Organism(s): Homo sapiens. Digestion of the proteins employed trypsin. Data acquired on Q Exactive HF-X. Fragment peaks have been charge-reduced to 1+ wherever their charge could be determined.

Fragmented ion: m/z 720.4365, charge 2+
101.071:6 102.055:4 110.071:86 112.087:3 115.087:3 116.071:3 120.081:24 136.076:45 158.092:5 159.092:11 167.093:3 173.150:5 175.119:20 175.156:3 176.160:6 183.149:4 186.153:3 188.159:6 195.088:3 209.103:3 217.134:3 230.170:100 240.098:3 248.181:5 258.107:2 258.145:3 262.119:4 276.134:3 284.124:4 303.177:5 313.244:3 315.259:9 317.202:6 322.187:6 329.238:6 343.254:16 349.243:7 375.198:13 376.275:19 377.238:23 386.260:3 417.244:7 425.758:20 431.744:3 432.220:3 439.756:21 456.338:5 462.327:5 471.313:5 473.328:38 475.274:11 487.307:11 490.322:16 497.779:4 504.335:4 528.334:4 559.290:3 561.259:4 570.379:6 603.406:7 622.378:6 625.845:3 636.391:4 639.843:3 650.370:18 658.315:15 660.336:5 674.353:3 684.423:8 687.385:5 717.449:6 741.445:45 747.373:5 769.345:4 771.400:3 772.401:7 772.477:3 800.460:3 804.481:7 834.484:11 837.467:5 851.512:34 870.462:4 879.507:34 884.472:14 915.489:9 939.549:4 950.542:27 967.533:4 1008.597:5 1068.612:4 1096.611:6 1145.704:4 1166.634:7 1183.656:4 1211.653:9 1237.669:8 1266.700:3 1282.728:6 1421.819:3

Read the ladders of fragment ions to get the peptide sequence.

The precursor, m/z 720.4365 with charge state 2+, has neutral mass 1438.858 Da.

In the y series, reading runs from the C-terminus and begins at water plus a proton (19.018):
y1 376.275: +357.257 = K(+229.16)
y2 473.328: +97.053 = P
y3 636.391: +163.063 = Y
y5 837.467: +201.076 = a gap that fits N + S (order open)
y6 950.542: +113.075 = L/I
Subtracting the last y ion from MH+: 489.32 = a gap that fits F + L/I, after taking off the terminal +229.16 (order open)

b series, read from the N-terminus, starting from a proton (1.007):
b1 377.238: +376.231 = F with the terminal +229.16
b2 490.322: +113.084 = L/I
b3 603.406: +113.084 = L/I
b4 717.449: +114.043 = N
b5 804.481: +87.032 = S
Interval from the last b ion to the full peptide (MH+ less H2O): 617.37 = a gap of unknown composition

We match the spectrum to (+229.16)-FIINSYPK(+229.16), calculated mass 1438.859 Da. Caveat: nothing in these steps tells L from I.

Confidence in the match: high, 99%
Peaks accounted for:
230.170  cleaved tag
136.076  imm. Y
473.328  y2
950.542  y6
120.081  imm. F
377.238  b1
376.275  y1
490.322  b2
603.406  b3
349.243  a1
804.481  b5
717.449  b4
837.467  y5
462.327  a2
636.391  y3